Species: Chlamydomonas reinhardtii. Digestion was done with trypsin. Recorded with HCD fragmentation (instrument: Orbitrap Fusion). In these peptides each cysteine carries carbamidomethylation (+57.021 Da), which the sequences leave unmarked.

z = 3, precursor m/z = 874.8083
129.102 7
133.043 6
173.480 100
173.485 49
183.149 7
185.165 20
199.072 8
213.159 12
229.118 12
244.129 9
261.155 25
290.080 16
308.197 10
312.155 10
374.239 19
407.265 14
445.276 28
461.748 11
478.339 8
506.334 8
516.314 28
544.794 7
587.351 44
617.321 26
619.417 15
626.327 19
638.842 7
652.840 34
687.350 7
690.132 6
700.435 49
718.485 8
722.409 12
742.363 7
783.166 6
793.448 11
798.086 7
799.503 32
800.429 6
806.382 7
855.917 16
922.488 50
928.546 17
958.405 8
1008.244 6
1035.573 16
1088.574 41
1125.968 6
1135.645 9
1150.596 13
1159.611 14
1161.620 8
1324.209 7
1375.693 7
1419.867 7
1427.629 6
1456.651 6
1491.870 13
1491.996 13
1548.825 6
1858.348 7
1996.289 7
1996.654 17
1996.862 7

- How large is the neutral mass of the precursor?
  It is 2621.403 Da, since (m/z − 1.00728) × 3 gives that value.

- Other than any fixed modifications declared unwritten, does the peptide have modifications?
  No modification to report.

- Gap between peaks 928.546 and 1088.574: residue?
  That is a gap of 160.028, so it matches cysteine (C) with carbamidomethylation (residue mass 160.031).

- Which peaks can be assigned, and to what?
  m/z 700.44: y7+
m/z 587.35: y6+
m/z 1088.57: y10+
m/z 799.50: y8+
m/z 445.28: y4+
m/z 516.31: y5+
m/z 261.16: y2+
m/z 185.17: a2+
m/z 374.24: y3+
m/z 928.55: y9+
m/z 619.42: b6+
m/z 407.27: b4+
m/z 1159.61: y11+
m/z 213.16: b2+
m/z 308.20: int. PPL
m/z 244.13: y2-NH3+
m/z 506.33: int. PPLVV
m/z 718.49: b7+
m/z 544.79: y10++
m/z 1375.69: y13+
m/z 129.10: y1-H2O+
m/z 133.04: immonium C(cam)

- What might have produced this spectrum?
  1. LVPPLVVTDAEIDTACEVLAAALNK	near certain, 98%

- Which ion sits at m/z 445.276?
  Assignment for m/z 445.276: y4+, i.e. the last 4 residues (ALNK), charge 1+.

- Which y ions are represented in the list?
  y2, y3, y4, y5, y6, y7, y8, y9, y10, y11 and y13.

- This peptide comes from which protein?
  acetylornithine transaminase (ARG9, A8J933), residues 432 to 456.

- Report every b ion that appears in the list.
  b2, b4, b6 and b7.